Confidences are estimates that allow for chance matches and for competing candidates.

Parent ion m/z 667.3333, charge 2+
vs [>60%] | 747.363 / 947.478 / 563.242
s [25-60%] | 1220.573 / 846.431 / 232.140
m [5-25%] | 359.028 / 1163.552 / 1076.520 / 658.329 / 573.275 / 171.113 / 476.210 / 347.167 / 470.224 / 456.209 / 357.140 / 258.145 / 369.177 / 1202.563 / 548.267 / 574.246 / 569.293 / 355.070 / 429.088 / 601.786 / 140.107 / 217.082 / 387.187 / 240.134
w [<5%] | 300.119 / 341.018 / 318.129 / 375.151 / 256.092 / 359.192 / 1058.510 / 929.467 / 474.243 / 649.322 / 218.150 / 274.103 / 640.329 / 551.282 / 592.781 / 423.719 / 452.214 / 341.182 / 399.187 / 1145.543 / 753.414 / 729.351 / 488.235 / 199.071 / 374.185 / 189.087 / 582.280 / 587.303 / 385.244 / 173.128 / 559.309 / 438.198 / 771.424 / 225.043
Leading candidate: IGSETVK(prop)SEDGR
Assignment confidence: probable
Mods: propionylation on K7 | Elemental formula: C54H92N16O23 | Theoretical neutral mass: 1332.6521 Da | Precursor mass error: -0.1 ppm | Bonds covered: 10 of 11 | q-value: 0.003 | Protein match: DNA/RNA-binding protein Alba (albA2, A0A060HN46) | Neutral mass: 1332.652 Da | Residues whose order the peaks leave open: G11-R12
Fragment assignments:
b2 171.11
int SE-CO 189.09
int SE-H2O 199.07
int SE 217.08
y2 232.14
b3-H2O 240.13
int GSE-H2O 256.09
b3 258.15
int GSE 274.10
int SET-H2O 300.12
int SET 318.13
y3 347.17
a4 359.19
b4-H2O 369.18
y6 2+ 374.19
int GSET 375.15
int TVK(prop) 385.24
b4 387.19
y7 2+ 423.72
b5-H2O 470.22
y8 2+ 474.24
y4 476.21
b5 488.24
a6 559.31
y5 563.24
b6-H2O 569.29
y10-H2O 2+ 573.28
y10 2+ 582.28
b6 587.30
y11-H2O 2+ 601.79
prec-H2O 2+ 658.33
y6-H2O 729.35
y6 747.36
b7-H2O 753.41
b7 771.42
y7 846.43
y8-H2O 929.47
y8 947.48
y9-H2O 1058.51
y9 1076.52
y10-H2O 1145.54
y10 1163.55
y11-H2O 1202.56
y11 1220.57

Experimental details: Nuclei isolation, acid (HCl or H2SO4) histone extraction, TCA precipitation; propionic anhydride derivatization, trypsin digestion, phenyl isocyanate derivatization; EASY-nLC 1000, 50 cm C18, 90 min gradient, Orbitrap Fusion Lumos, positive DDA with CID and HCD. Sample details: organism: Acanthamoeba castellanii; extract: acid-extracted histones. Enzymatic digestion was performed using trypsin. Data were collected with HCD fragmentation on Orbitrap Fusion Lumos.